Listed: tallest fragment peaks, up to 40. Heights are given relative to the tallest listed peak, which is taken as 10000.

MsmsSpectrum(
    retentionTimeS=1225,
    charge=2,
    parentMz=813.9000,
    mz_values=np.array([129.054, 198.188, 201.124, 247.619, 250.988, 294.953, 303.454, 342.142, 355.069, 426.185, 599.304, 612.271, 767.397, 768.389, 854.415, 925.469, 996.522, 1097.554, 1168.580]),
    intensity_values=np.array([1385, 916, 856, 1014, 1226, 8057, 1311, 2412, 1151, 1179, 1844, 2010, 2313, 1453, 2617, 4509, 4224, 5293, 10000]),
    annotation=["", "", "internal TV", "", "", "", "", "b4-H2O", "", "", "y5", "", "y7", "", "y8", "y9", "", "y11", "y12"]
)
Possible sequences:
1. NGSTVATAASPAPEEPK, probable
Modifications: none
Molecular formula: C68H111N19O27
Intensity explained: 56%
From protein: Neurabin-2 (PPP1R9B, Q96SB3)
Species: Homo sapiens

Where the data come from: Organism: Homo sapiens. Method used for fragmentation: HCD.